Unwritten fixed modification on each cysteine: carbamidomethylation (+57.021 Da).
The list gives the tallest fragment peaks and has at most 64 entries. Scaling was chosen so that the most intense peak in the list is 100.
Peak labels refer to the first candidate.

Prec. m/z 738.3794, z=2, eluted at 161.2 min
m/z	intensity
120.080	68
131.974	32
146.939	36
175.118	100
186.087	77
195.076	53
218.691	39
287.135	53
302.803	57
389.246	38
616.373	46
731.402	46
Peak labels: y1 at 175.118, y3 at 389.246, y5 at 616.373, y6 at 731.402, b2-H2O at 195.076, internal-GQ at 186.087, internal-TGQ at 287.135, imm. F at 120.080
Candidate sequences:
- [Gln->pyro-Glu]-QTGQSFLDNILTR: 0.90
Chemical formula: C64H102N18O22
Calculated mass: 1474.7416 Da
Precursor error: +1.8 ppm
Matched intensity: 75%
Cleavages seen: 4 of 12
From protein: oligopeptidase A (prlC, B4F015)
Location: 637-649
Species: Proteus mirabilis
Neutral mass: 1474.744 Da
Order not fixed by the main ion series: Q1-L7, N9-I10, L11-T12

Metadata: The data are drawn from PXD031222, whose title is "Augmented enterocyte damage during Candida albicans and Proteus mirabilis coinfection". The study's record names Candida albicans and Proteus mirabilis HI4320. Sample conditions: strain: HI4320; medium: KBM cell culture medium; treatment: none (unconditioned medium); time: 5 h. The protease here was trypsin. Acquisition instrument: Q Exactive HF.